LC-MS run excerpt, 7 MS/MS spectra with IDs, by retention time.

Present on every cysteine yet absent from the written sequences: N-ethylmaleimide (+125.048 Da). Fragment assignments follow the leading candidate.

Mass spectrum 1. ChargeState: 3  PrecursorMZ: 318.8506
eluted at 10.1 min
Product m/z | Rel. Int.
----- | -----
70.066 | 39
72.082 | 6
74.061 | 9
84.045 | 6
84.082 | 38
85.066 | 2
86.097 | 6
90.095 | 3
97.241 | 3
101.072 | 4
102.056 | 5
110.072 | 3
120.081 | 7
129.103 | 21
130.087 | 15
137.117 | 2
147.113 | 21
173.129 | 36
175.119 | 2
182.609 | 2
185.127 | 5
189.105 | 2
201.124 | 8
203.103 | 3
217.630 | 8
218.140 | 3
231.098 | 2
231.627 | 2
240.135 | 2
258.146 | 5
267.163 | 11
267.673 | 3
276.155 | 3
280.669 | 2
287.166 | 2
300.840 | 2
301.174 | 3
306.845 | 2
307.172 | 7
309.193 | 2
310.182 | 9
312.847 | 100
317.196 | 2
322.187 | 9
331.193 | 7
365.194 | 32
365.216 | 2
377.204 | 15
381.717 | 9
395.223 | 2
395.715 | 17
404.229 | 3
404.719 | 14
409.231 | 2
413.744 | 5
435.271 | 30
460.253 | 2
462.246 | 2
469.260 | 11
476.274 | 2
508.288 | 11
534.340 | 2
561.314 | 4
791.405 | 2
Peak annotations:
m/z 147.113: y1+ +K
m/z 74.061: y1++
m/z 276.155: y2+ +E
m/z 377.204: y3+ +T
m/z 189.105: y3++
m/z 476.274: y4+ +V
m/z 287.166: y5++ +P
m/z 365.216: y6++ +R
m/z 413.744: y7++ +P
m/z 404.719: b7++
m/z 129.103: y1-H2O+
m/z 130.087: y1-NH3+
m/z 258.146: y2-H2O+
m/z 365.194: b3-NH3+
m/z 182.609: b3-H2O++
m/z 462.246: b4-NH3+
m/z 231.627: b4-NH3++
m/z 561.314: b5-NH3+
m/z 280.669: b5-H2O++
m/z 331.193: b6-H2O++
m/z 791.405: b7-NH3+
m/z 395.715: b7-H2O++
m/z 101.072: a1+
m/z 312.847: prec-H2O+++
m/z 173.129: int(VT-CO)
m/z 201.124: int(VT)
m/z 203.103: int(TE-CO)
m/z 231.098: int(TE)
m/z 70.066: Imm-P
m/z 72.082: Imm-V
m/z 84.045: Imm-E-H2O
m/z 84.082: Imm-K-NH3
m/z 102.056: Imm-E
Likeliest peptide: QPRPVTEK (confidence 99%)
Molecular formula: C41H71N13O13; Mass error: +0.6 ppm; Intensity explained: 72%

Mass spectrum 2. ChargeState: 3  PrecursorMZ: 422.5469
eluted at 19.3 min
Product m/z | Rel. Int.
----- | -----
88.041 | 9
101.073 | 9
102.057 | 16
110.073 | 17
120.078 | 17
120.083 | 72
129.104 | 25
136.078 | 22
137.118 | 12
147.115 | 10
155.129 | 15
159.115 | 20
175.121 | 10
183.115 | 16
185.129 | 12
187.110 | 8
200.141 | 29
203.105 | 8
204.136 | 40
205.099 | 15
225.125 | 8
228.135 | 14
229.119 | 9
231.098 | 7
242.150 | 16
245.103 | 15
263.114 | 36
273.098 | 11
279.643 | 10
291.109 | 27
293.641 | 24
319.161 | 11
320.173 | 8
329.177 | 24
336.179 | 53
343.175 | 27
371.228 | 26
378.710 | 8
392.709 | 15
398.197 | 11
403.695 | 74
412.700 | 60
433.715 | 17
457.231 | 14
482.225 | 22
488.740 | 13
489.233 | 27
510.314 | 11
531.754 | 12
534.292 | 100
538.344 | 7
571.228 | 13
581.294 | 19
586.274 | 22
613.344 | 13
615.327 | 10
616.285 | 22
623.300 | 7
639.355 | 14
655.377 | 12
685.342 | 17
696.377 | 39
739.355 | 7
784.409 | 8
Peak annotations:
m/z 147.115: y1+ +K
m/z 204.136: y2+ +G
m/z 319.161: y3+ +D
m/z 482.225: y4+ +Y
m/z 581.294: y5+ +V
m/z 320.173: b2+ +YR
m/z 457.231: b3+ +H
m/z 229.119: b3++
m/z 586.274: b4+ +E
m/z 293.641: b4++
m/z 685.342: b5+ +V
m/z 343.175: b5++
m/z 784.409: b6+ +V
m/z 392.709: b6++
m/z 531.754: b8++ +YD
m/z 129.104: y1-H2O+
m/z 187.110: y2-NH3+
m/z 110.073: Imm-H
m/z 136.078: Imm-Y
Likeliest peptide: YRHEVVYDGK (confidence 99%)
Molecular formula: C57H84N16O17; Mass error: -0.9 ppm; Intensity explained: 25%

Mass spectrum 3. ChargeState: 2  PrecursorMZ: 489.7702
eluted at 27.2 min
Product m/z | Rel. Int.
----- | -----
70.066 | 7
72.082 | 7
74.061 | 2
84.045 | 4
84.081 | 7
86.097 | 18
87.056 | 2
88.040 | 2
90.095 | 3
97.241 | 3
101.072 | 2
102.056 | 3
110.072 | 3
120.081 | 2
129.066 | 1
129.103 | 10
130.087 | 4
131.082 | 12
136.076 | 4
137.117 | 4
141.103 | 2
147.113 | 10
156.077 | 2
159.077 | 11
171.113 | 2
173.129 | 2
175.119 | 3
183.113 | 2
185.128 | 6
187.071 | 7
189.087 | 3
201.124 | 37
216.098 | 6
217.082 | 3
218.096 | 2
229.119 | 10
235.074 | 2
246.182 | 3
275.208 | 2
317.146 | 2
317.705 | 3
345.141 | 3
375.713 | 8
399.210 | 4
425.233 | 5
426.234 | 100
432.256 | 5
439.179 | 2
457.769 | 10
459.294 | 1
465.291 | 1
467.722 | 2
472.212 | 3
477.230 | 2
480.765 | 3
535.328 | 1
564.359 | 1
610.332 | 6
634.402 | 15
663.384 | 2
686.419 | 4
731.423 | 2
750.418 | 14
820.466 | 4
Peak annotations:
m/z 147.113: y1+ +K
m/z 275.208: y2+ +K
m/z 535.328: y4+ +M[Oxidation]I
m/z 663.384: y5+ +Q
m/z 750.418: y6+ +S
m/z 375.713: y6++
m/z 432.256: y7++ +L
m/z 229.119: b2+ +DL
m/z 129.103: y1-H2O+
m/z 130.087: y1-NH3+
m/z 686.419: y6-CH4SO+
m/z 88.040: a1+
m/z 201.124: a2+
m/z 457.769: prec-CH4SO++
m/z 480.765: prec-H2O++
m/z 84.045: Imm-Q-NH3
m/z 84.081: Imm-K-NH3
m/z 86.097: Imm-L/I
m/z 101.072: Imm-Q
Likeliest peptide: DLSQM[Oxidation]IKK (confidence 99%)
Molecular formula: C41H75N11O14S; Mass error: +4.4 ppm; Intensity explained: 37%

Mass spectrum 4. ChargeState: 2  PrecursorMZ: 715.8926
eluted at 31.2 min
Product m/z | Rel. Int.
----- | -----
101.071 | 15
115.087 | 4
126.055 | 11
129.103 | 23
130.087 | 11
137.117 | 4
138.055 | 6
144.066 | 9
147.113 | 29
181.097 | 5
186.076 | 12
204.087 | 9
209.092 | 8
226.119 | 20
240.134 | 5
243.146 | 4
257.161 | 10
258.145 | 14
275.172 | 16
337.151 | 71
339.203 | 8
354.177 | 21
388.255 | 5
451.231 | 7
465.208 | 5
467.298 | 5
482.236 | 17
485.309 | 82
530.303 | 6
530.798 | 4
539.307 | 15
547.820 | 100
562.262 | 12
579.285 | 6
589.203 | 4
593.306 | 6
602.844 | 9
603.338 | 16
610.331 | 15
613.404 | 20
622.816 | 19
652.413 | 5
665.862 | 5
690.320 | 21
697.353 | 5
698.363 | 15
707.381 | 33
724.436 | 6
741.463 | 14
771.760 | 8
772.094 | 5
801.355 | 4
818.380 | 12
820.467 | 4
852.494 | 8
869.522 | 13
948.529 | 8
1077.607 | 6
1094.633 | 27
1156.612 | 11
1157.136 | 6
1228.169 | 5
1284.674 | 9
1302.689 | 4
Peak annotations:
m/z 147.113: y1+ +K
m/z 275.172: y2+ +Q
m/z 388.255: y3+ +L
m/z 485.309: y4+ +P
m/z 613.404: y5+ +K
m/z 741.463: y6+ +Q
m/z 869.522: y7+ +Q
m/z 1094.633: y9+ +PQ
m/z 547.820: y9++
m/z 209.092: b2+ +[Gln->pyro-Glu]-QP
m/z 337.151: b3+ +Q
m/z 562.262: b5+ +PQ
m/z 690.320: b6+ +Q
m/z 818.380: b7+ +Q
m/z 1156.612: b10+ +KPL
m/z 1284.674: b11+ +Q
m/z 129.103: y1-H2O+
m/z 130.087: y1-NH3+
m/z 257.161: y2-H2O+
m/z 258.145: y2-NH3+
m/z 467.298: y4-H2O+
m/z 724.436: y6-NH3+
m/z 852.494: y7-NH3+
m/z 1077.607: y9-NH3+
m/z 539.307: y9-NH3++
m/z 603.338: y10-NH3++
m/z 801.355: b7-NH3+
m/z 181.097: a2+
m/z 707.381: prec-NH3++
m/z 226.119: int(PQ)
m/z 339.203: int(PLQ)
m/z 354.177: int(QPQ)
m/z 451.231: int(PQPQ)
m/z 482.236: int(QPQQ)
m/z 579.285: int(PQPQQ)
m/z 610.331: int(PQQQK)
m/z 101.071: Imm-Q
Likeliest peptide: [Gln->pyro-Glu]-QPQPQQQKPLQK (confidence 99%)
Molecular formula: C63H103N19O19; Mass error: +2.0 ppm; Intensity explained: 79%

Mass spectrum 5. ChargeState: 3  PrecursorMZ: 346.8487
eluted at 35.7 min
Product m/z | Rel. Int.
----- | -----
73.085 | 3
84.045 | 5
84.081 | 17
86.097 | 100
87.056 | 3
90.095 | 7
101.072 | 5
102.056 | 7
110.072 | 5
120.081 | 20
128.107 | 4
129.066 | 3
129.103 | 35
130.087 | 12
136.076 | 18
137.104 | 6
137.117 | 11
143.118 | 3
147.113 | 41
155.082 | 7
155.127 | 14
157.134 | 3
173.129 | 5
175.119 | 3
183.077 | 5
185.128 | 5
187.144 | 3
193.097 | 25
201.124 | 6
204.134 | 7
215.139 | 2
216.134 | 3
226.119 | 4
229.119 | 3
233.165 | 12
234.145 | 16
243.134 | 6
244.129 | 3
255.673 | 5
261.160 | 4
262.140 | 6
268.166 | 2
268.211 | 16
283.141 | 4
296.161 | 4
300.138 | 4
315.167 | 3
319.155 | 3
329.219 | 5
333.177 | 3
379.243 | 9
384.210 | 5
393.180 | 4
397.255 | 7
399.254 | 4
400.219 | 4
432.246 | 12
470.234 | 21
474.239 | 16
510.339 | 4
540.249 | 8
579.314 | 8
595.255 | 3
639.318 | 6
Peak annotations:
m/z 147.113: y1+ +K
m/z 262.140: y2+ +D
m/z 393.180: y3+ +M
m/z 540.249: y4+ +F
m/z 639.318: y5+ +V
m/z 384.210: y6++ +K
m/z 470.234: y8++ +GD
m/z 400.219: b4+
m/z 130.087: y1-NH3+
m/z 315.167: b6-NH3++
m/z 129.103: a2+
m/z 244.129: a3+
m/z 84.081: Imm-K-NH3
m/z 120.081: Imm-F
Likeliest peptide: VGDKVFMDK (confidence 99%)
Molecular formula: C46H75N11O14S; Mass error: +2.6 ppm; Intensity explained: 31%

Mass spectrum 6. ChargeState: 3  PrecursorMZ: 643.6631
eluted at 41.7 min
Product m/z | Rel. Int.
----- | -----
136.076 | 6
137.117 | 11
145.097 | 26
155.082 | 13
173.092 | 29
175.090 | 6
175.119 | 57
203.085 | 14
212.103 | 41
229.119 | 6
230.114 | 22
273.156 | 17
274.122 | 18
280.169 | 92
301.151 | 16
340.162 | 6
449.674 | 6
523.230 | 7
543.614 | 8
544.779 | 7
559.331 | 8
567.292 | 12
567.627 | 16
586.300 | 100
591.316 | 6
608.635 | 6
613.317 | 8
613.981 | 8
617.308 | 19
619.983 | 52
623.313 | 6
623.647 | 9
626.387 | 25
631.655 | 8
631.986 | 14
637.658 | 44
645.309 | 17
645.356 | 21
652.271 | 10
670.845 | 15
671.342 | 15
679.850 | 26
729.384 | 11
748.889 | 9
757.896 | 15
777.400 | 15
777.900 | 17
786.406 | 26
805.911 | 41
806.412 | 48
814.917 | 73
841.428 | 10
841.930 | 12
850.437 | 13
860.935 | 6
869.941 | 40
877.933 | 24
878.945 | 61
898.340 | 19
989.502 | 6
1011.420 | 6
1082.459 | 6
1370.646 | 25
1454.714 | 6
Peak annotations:
m/z 175.119: y1+ +R
m/z 559.331: y4+ +IRD
m/z 280.169: y4++
m/z 544.779: y9++
m/z 679.850: y12++ +GGR
m/z 729.384: y13++ +V
m/z 757.896: y14++ +G
m/z 786.406: y15++ +G
m/z 814.917: y16++ +G
m/z 850.437: y17++ +A
m/z 567.292: y17+++
m/z 878.945: y18++ +G
m/z 586.300: y18+++
m/z 619.983: y19+++ +T
m/z 173.092: b2+ +AT
m/z 230.114: b3+ +G
m/z 301.151: b4+ +A
m/z 841.428: b11+
m/z 1370.646: b16+
m/z 877.933: b19++ +IRD
m/z 670.845: y12-H2O++
m/z 671.342: y12-NH3++
m/z 748.889: y14-H2O++
m/z 777.400: y15-H2O++
m/z 777.900: y15-NH3++
m/z 805.911: y16-H2O++
m/z 806.412: y16-NH3++
m/z 841.930: y17-NH3++
m/z 869.941: y18-H2O++
m/z 155.082: b2-H2O+
m/z 212.103: b3-H2O+
m/z 340.162: b5-H2O+
m/z 145.097: a2+
m/z 273.156: a4+
m/z 637.658: prec-H2O+++
m/z 229.119: int(DI)
m/z 136.076: Imm-Y
m/z 567.627: y17+++ 13C
Likeliest peptide: ATGAGGGVGGRPGPYDIRDR (confidence 99%)
Molecular formula: C80H129N29O27; Mass error: +3.2 ppm; Intensity explained: 79%

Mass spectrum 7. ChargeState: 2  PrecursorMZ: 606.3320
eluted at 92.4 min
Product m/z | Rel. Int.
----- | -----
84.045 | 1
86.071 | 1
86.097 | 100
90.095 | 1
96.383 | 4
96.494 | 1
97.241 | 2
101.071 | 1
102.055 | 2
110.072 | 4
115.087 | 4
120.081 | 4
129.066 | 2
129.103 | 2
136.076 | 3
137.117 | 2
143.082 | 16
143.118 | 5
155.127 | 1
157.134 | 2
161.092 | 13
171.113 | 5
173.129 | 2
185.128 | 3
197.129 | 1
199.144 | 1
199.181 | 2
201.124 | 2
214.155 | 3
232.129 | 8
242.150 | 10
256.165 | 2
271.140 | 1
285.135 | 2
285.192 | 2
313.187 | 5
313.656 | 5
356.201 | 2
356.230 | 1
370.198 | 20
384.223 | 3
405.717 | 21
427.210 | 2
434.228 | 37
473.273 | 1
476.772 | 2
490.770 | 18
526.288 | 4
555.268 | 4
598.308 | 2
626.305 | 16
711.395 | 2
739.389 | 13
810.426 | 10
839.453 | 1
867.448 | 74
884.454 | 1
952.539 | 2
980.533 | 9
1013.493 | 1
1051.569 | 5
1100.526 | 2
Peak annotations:
m/z 161.092: y2+ +AA
m/z 232.129: y3+ +A
m/z 473.273: y6+ +AGI
m/z 285.135: b2+ +HF
m/z 427.210: b4+ +AA
m/z 555.268: b5+ +Q
m/z 626.305: b6+ +A
m/z 313.656: b6++
m/z 739.389: b7+ +I
m/z 370.198: b7++
m/z 810.426: b8+ +A
m/z 405.717: b8++
m/z 867.448: b9+ +G
m/z 434.228: b9++
m/z 980.533: b10+ +I
m/z 490.770: b10++
m/z 1051.569: b11+ +A
m/z 526.288: b11++
m/z 143.082: y2-H2O+
m/z 598.308: a6+
m/z 711.395: a7+
m/z 839.453: a9+
m/z 952.539: a10+
m/z 129.066: int(AG)
m/z 143.118: int(GI-CO)
m/z 157.134: int(AI-CO)
m/z 171.113: int(GI)
m/z 185.128: int(AI)
m/z 242.150: int(IAG)
m/z 256.165: int(AIA)
m/z 271.140: int(AAQ)
m/z 313.187: int(QAI)
m/z 384.223: int(AQAI)
m/z 84.045: Imm-Q-NH3
m/z 86.097: Imm-L/I
m/z 101.071: Imm-Q
m/z 110.072: Imm-H
m/z 120.081: Imm-F
Likeliest peptide: HFAAQAIAGIAAA (confidence 99%)
Molecular formula: C55H86N16O15; Mass error: +3.0 ppm; Intensity explained: 90%

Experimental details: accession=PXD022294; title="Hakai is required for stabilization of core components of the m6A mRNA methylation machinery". Derived from Drosophila melanogaster. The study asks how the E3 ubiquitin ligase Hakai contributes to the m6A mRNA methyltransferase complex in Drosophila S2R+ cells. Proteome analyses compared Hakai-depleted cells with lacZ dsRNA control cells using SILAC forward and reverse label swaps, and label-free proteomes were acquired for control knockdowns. Sample conditions: strain: S2R+; material: cells; silac mix: Hakai knockdown (heavy) vs lacZ control knockdown (light), forward. Digestion: trypsin. The fragmentation method was HCD, and the measurements were made on Q Exactive Plus.